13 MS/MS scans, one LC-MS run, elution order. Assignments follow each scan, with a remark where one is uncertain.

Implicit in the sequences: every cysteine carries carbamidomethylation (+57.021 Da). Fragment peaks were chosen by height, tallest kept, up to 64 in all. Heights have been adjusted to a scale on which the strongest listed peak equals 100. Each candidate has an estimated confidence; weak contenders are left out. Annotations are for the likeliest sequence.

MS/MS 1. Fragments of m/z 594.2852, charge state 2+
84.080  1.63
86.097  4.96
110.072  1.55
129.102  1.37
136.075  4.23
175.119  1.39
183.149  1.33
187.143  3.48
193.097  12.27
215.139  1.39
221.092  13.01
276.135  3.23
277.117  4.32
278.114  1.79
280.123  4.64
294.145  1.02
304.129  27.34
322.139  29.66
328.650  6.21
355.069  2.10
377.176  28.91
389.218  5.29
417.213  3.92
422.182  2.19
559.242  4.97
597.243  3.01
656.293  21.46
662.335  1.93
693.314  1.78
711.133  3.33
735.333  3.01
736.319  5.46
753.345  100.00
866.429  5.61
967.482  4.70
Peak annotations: no ion series assigned
Proposed sequence: no confident match

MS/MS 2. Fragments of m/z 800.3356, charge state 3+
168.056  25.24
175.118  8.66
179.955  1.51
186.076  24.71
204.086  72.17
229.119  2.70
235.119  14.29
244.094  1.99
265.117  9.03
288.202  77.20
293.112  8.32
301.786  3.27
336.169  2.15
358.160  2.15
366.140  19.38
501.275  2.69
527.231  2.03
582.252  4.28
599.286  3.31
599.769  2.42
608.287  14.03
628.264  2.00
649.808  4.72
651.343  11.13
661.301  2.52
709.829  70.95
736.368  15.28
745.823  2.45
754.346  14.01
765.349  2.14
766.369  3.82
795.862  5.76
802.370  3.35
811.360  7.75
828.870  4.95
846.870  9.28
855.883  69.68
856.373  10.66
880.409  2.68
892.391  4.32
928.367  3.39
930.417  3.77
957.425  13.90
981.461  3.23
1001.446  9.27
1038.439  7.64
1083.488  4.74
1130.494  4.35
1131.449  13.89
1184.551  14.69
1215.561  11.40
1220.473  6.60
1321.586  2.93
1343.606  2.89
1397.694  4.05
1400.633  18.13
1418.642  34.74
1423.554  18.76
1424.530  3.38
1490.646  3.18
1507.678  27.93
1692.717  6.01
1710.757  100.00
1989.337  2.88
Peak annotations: no ion series assigned
Proposed sequence: no peptide assigned

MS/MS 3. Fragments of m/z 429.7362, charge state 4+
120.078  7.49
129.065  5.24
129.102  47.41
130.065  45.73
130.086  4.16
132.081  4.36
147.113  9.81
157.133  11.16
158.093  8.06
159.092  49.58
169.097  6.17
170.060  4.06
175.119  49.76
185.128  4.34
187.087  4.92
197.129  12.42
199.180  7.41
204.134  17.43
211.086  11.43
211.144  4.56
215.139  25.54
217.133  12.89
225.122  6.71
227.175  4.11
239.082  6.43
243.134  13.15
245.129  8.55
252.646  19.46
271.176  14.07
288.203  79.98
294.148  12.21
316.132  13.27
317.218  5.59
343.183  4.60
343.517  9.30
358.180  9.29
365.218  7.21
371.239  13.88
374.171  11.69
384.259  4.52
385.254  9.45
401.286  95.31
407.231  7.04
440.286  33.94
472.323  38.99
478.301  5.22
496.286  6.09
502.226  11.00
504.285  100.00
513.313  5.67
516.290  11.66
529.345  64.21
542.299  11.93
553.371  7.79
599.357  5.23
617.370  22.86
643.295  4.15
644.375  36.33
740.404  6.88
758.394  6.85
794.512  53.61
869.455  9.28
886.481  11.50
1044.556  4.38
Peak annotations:
y1+: 175.12
y2+: 288.20
y3+: 401.29
y4+: 472.32
y8++: 478.30
y1-NH3+: 158.09
y2-NH3+: 271.18
y3-NH3+: 384.26
Proposed sequence: DVVEDTTDRVLALLR at M+1 75%

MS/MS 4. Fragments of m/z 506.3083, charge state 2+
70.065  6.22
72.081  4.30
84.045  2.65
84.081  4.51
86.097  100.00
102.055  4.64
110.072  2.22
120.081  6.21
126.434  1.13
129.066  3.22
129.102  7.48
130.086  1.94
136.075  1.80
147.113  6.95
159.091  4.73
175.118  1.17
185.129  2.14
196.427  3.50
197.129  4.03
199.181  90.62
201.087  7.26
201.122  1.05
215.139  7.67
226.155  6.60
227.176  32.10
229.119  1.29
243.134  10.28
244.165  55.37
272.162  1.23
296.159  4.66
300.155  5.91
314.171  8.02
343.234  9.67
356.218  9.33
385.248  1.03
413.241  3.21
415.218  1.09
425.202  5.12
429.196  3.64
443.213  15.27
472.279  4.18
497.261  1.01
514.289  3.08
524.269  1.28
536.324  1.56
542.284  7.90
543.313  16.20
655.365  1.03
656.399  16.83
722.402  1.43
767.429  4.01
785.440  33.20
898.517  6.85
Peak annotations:
y1+: 147.11
y7+: 785.44
y8+: 898.52
b2+: 227.18
y1-H2O+: 129.10
y1-NH3+: 130.09
y7-H2O+: 767.43
a2+: 199.18
internal-PV: 197.13
internal-VE-CO: 201.12
internal-VE: 229.12
imm. P: 70.07
imm. V: 72.08
imm. E-H2O: 84.05
imm. K-NH3: 84.08
imm. L/I: 86.10
imm. E: 102.06
Proposed sequence: LLVDPVVEK 30%

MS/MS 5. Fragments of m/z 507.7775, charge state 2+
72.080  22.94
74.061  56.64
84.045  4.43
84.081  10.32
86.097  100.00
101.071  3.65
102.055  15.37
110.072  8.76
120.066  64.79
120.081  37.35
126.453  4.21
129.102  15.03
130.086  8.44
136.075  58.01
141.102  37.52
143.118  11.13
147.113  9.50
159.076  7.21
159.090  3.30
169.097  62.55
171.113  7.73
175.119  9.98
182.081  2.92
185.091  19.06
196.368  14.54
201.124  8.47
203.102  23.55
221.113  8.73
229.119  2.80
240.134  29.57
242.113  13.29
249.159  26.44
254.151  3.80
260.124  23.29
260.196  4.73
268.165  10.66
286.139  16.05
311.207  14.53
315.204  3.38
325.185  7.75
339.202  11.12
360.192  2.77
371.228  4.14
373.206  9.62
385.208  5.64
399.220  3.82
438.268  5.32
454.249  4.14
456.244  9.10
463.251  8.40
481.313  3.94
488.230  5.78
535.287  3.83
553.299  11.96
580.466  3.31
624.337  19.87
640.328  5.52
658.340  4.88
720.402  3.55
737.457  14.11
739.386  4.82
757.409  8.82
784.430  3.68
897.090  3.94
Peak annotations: no ion series assigned
Proposed sequence: unassigned

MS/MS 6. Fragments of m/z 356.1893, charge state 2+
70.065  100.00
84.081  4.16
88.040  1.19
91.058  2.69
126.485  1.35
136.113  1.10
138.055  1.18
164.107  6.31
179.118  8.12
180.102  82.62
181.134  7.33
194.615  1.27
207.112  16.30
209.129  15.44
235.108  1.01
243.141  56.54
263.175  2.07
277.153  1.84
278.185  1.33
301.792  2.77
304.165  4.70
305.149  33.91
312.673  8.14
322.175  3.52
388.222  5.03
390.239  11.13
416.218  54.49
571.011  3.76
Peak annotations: no ion series assigned
Proposed sequence: no confident match

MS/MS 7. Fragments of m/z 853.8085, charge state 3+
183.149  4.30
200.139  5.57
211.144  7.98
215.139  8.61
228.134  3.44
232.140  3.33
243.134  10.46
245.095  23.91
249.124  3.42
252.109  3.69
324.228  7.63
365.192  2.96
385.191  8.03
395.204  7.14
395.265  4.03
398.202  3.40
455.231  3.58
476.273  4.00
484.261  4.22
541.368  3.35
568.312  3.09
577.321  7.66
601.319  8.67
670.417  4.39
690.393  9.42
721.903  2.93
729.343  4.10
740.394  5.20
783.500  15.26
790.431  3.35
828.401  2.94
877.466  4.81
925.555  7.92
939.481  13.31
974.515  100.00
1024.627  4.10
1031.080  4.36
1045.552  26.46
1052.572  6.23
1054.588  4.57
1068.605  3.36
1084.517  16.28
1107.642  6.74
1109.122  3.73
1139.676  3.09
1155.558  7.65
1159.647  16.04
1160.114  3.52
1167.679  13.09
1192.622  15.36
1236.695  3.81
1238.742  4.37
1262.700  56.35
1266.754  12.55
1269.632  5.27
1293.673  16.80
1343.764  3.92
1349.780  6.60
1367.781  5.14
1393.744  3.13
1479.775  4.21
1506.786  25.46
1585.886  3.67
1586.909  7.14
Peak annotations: no ion series assigned
Proposed sequence: not identified

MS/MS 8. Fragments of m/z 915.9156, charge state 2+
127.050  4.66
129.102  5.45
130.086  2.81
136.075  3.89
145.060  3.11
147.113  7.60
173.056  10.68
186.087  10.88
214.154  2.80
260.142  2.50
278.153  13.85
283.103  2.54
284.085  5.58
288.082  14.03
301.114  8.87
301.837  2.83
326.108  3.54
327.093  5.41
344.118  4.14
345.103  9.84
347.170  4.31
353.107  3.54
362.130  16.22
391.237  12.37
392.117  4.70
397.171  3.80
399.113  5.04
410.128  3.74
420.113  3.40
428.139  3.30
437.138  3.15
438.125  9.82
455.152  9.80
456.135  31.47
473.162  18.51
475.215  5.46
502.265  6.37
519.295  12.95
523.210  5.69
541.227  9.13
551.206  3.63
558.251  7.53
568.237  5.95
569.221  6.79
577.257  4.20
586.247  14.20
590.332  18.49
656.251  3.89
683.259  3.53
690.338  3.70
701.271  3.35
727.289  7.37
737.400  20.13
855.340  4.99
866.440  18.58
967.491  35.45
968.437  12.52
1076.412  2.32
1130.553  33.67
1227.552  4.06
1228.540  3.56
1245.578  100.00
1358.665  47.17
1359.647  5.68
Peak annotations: no ion series assigned
Proposed sequence: unidentified

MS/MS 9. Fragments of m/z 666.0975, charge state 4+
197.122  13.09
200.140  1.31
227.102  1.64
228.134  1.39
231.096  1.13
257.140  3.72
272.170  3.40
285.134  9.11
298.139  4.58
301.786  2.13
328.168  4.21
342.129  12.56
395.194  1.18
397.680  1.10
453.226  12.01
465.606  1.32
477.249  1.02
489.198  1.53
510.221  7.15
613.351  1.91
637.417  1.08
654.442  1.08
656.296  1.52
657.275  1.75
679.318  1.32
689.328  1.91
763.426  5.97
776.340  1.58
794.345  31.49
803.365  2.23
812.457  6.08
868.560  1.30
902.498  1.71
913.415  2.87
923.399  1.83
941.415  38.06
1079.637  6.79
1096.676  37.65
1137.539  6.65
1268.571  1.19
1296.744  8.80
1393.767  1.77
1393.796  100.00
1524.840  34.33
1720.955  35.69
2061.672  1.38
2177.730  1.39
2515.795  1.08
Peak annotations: no ion series assigned
Proposed sequence: unidentified

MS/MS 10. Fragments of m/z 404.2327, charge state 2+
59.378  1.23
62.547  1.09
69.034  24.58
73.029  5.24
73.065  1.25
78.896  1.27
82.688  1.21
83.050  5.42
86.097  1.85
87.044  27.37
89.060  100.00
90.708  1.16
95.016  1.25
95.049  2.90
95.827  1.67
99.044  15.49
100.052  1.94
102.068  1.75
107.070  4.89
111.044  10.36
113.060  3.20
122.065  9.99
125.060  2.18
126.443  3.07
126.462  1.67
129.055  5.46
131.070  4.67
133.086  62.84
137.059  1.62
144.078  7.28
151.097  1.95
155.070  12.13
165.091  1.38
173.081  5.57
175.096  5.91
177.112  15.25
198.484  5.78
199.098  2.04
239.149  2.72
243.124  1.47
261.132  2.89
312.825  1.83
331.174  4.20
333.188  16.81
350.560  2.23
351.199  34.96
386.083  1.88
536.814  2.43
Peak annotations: no ion series assigned
Proposed sequence: not identified

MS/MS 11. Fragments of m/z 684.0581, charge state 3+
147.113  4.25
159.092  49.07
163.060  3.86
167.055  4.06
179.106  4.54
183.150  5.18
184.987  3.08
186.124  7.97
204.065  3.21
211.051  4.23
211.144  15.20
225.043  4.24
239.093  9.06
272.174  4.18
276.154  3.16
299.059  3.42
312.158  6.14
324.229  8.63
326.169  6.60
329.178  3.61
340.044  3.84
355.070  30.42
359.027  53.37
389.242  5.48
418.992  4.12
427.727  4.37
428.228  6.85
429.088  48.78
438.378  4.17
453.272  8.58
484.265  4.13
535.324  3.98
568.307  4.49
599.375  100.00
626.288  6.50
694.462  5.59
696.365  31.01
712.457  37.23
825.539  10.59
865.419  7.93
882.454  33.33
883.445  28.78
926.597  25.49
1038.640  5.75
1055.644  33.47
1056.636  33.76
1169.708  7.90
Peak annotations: no ion series assigned
Proposed sequence: none found

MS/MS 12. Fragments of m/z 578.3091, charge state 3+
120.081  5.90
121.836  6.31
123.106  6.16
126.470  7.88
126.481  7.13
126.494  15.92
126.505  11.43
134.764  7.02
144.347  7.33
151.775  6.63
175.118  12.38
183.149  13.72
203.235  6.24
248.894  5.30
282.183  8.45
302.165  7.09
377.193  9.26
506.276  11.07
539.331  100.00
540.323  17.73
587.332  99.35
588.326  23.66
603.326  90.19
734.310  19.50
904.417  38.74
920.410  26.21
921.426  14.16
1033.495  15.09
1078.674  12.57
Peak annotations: no ion series assigned
Proposed sequence: none found

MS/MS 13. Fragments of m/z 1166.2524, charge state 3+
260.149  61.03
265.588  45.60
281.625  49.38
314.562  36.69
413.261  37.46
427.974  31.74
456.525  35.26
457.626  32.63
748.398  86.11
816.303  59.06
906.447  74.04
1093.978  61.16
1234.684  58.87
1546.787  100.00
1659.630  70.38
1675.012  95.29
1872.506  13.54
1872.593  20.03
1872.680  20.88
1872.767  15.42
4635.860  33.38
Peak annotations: no ion series assigned
Proposed sequence: none found

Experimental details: The analysed material came from Sordaria macrospora. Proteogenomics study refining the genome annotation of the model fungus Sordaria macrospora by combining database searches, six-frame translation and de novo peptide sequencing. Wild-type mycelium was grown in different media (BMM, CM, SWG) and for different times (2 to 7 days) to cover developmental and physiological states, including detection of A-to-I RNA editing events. The sample: strain: R19027 (wild type); genotype: wild type; genome: PRJNA391581; material: mycelium; time: 7 days; medium: BMM liquid medium; method: trypsin digestion, pH 8. The protease used was trypsin.